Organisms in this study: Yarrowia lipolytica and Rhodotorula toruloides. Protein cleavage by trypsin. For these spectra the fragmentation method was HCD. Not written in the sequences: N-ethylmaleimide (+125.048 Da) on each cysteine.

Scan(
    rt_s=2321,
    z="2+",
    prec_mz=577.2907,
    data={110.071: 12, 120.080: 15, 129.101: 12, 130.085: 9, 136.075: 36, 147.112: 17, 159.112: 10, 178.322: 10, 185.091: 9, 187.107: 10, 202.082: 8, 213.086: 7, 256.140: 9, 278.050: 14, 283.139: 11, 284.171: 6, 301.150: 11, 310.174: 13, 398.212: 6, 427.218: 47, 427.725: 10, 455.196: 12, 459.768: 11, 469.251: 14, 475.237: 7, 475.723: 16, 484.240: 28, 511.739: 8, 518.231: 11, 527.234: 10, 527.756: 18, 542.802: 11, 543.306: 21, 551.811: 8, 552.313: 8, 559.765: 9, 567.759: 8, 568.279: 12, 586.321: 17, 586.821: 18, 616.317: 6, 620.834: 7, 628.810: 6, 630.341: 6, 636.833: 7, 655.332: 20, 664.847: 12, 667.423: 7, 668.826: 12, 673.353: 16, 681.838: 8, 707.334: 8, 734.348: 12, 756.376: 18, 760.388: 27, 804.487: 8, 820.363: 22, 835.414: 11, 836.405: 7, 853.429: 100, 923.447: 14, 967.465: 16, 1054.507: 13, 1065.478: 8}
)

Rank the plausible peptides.
VSNPTWANHK 0.99

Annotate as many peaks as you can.
147.112 -> y1; 284.171 -> y2; 398.212 -> y3; 469.251 -> y4; 655.332 -> y5; 853.429 -> y7; 427.218 -> y7^2; 967.465 -> y8; 484.240 -> y8^2; 1054.507 -> y9; 527.756 -> y9^2; 187.107 -> b2; 301.150 -> b3; 129.101 -> y1-H2O; 130.085 -> y1-NH3; 835.414 -> y7-H2O; 836.405 -> y7-NH3; 475.237 -> y8-H2O^2; 475.723 -> y8-NH3^2; 283.139 -> b3-H2O; 159.112 -> a2; 568.279 -> p-H2O^2; 202.082 -> internal SN; 110.071 -> Imm-H

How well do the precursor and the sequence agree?
-0.7 ppm, based on a calculated m/z of 577.2911.

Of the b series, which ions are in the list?
b2 and b3.

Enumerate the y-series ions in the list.
y1, y2, y3, y4, y5, y7, y8 and y9.